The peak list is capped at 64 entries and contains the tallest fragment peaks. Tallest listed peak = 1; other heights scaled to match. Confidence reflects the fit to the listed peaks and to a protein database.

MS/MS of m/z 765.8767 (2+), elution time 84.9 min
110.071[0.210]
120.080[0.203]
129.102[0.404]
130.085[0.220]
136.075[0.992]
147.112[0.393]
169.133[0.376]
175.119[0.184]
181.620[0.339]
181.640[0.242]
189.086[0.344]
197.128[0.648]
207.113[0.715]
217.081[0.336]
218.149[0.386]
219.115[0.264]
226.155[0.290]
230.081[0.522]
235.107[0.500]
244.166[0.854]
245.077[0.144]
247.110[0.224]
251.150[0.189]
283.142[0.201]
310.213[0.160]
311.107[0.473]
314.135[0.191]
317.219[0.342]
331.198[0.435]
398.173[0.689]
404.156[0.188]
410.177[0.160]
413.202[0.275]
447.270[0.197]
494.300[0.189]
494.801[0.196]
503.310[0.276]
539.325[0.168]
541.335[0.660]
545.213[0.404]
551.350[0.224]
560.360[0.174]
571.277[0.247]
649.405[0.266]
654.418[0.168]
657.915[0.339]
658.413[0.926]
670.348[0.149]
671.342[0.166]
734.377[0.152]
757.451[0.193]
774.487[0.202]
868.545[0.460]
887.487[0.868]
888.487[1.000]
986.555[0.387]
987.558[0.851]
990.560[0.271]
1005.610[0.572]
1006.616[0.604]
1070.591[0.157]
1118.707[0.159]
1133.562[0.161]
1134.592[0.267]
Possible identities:
- SFYM[Oxidation]VGGIDEVVAK: near certain, 98%
Modifications: oxidation on M4
Molecular formula: C69H107N15O22S
Theoretical neutral mass: 1529.7436 Da
Explained intensity: 29%
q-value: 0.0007
Neutral mass: 1529.739 Da
Stretches of unproven order: S1-F2, G6-V11
Matched peaks: immonium F (120.080), y1-18 (129.102), y1-17 (130.085), immonium Y (136.075), y1 (147.112), a2 (207.113), y2 (218.149), b2 (235.107), y3 (317.219), b3 (398.173), internal-YM[Oxidation]V (410.177), b4 (545.213), y9 (887.487), y10 (986.555)

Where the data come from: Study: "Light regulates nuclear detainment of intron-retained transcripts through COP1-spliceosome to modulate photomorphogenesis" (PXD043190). The sample material stems from Arabidopsis thaliana. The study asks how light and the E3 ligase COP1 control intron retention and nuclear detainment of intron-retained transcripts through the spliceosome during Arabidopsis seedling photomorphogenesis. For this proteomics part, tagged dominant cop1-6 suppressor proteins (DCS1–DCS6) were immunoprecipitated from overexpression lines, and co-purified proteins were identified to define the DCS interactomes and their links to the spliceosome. Sample conditions: genotype: DCS2 overexpression (YFP tag); treatment: immunoprecipitation bait DCS2 (YFP tag). Digestion was done with trypsin. The instrument in this experiment was Orbitrap Fusion; ions were fragmented by HCD.